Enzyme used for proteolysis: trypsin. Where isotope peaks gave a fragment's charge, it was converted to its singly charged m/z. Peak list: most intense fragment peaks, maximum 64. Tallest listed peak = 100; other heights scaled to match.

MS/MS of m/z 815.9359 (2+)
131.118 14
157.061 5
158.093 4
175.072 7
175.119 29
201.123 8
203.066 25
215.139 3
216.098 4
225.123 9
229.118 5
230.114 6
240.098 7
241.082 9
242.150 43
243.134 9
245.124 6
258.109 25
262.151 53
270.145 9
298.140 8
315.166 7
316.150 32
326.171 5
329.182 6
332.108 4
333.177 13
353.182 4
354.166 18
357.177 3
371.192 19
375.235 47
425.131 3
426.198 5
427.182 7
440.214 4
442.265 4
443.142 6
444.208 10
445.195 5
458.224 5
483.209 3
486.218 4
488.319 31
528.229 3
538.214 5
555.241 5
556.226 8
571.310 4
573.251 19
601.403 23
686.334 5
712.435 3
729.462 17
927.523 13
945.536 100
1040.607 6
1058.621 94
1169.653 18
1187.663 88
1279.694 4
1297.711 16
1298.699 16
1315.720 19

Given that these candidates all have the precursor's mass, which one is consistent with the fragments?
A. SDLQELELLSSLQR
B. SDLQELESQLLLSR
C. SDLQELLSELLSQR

Final answer: B, SDLQELESQLLLSR. Matching b and y ions: 10 for A, 15 for B and 10 for C.

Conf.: 0.99
Fragment ions:
* 158.093 = y1-NH3
* 175.072 = a2
* 175.119 = y1
* 201.123 = int(LS)
* 203.066 = b2
* 215.139 = int(EL-CO)
* 216.098 = int(SQ)
* 225.123 = int(EL-H2O)
* 229.118 = int(DL)
* 230.114 = int(QE-CO)
* 240.098 = int(QE-H2O)
* 242.150 = int(LQ)
* 243.134 = int(EL)
* 245.124 = y2-NH3
* 258.109 = int(QE)
* 262.151 = y2
* 298.140 = b3-H2O
* 316.150 = b3
* 329.182 = int(SQL)
* 353.182 = int(LQE-H2O)
* 357.177 = int(DLQ)
* 371.192 = int(LQE)
* 375.235 = y3
* 426.198 = b4-H2O
* 427.182 = b4-NH3
* 442.265 = int(SQLL)
* 444.208 = b4
* 458.224 = int(LESQ)
* 486.218 = int(DLQE)
* 488.319 = y4
* 555.241 = b5-H2O
* 556.226 = b5-NH3
* 573.251 = b5
* 601.403 = y5
* 686.334 = b6
* 712.435 = y6-NH3
* 729.462 = y6
* 927.523 = y8-H2O
* 945.536 = y8
* 1040.607 = y9-H2O
* 1058.621 = y9
* 1169.653 = y10-H2O
* 1187.663 = y10
* 1297.711 = y11-H2O
* 1298.699 = y11-NH3
* 1315.720 = y11